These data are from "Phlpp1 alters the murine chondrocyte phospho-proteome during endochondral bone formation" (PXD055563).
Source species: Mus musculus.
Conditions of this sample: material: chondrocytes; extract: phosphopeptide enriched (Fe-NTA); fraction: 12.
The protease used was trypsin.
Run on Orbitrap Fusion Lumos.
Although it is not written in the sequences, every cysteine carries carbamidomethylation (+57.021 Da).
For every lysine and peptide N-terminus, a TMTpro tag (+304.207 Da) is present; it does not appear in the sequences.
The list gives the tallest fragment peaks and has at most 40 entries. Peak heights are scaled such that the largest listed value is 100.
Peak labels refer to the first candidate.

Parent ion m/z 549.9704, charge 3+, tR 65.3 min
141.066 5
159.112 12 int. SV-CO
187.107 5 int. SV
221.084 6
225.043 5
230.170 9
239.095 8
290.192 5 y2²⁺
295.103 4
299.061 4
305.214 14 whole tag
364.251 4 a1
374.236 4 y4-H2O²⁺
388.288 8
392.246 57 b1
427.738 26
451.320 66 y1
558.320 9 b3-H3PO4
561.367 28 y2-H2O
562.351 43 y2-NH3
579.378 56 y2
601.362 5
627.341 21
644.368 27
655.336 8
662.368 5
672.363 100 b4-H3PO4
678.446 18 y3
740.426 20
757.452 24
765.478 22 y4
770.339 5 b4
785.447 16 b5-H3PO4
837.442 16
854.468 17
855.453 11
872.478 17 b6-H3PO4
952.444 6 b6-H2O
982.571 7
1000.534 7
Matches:
* SPS[Phospho]NISVQK, probability 95%
PTMs: phosphorylation on S3
Formula: C56[13C]14H121N14[15N]4O24P
Calculated monoisotopic mass: 1646.8890 Da
Precursor mass error: +0.2 ppm
Share of listed intensity explained: 67%
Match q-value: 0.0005